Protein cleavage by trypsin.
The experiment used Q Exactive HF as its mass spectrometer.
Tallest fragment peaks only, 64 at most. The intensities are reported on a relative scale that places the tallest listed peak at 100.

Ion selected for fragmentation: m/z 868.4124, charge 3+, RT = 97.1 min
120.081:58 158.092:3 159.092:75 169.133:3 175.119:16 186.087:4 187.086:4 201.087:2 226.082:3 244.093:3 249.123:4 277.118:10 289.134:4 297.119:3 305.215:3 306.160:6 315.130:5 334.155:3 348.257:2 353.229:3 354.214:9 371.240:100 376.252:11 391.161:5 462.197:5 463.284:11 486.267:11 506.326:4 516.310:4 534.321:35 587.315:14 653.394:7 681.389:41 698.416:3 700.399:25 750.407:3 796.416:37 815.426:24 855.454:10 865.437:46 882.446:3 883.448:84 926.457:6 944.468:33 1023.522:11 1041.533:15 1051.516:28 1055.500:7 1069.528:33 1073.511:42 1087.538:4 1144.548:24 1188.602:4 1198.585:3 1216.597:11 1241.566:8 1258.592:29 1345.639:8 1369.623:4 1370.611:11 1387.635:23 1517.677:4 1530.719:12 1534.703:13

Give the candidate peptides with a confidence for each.
(tmtpro)-ASAFN(deam)SWFENAEEDLTDPVR
ID confidence: 0.99

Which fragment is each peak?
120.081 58 immonium F
158.092 3 y1-NH3
159.092 75 immonium W
169.133 3 ?
175.119 16 y1
186.087 4 internal NA
187.086 4 ?
201.087 2 internal AE
226.082 3 internal EN-H2O
244.093 3 internal EN
249.123 4 internal FE-CO
277.118 10 internal FE
289.134 4 ?
297.119 3 internal ENA-H2O
305.215 3 whole tag
306.160 6 internal WF-CO
315.130 5 internal ENA
334.155 3 internal WF
348.257 2 a1
353.229 3 y3-H2O
354.214 9 y3-NH3
371.240 100 y3
376.252 11 b1
391.161 5 internal FEN
462.197 5 internal FENA
463.284 11 b2
486.267 11 y4
506.326 4 a3
516.310 4 b3-H2O
534.321 35 b3
587.315 14 y5
653.394 7 a4
681.389 41 b4
698.416 3 ?
700.399 25 y6
750.407 3 ?
796.416 37 b5
815.426 24 y7
855.454 10 a6
865.437 46 b6-H2O
882.446 3 ?
883.448 84 b6
926.457 6 y8-H2O
944.468 33 y8
1023.522 11 ?
1041.533 15 a7
1051.516 28 b7-H2O
1055.500 7 y9-H2O
1069.528 33 b7
1073.511 42 y9
1087.538 4 ?
1144.548 24 y10
1188.602 4 a8
1198.585 3 b8-H2O
1216.597 11 b8
1241.566 8 y11-NH3
1258.592 29 y11
1345.639 8 b9
1369.623 4 y12-H2O
1370.611 11 y12-NH3
1387.635 23 y12
1517.677 4 y13-NH3
1530.719 12 b11
1534.703 13 y13

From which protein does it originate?
Spectrin alpha chain, non-erythrocytic 1 (Sptan1, P16086), residues 2100 to 2119 (not unique: other genes encoding it, 3).

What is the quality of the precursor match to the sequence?
Since the calculated m/z is 868.4122, the error works out to +0.2 ppm.

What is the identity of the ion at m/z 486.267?
The m/z 486.267 peak is y4, meaning the last 4 residues (DPVR), charge 1+.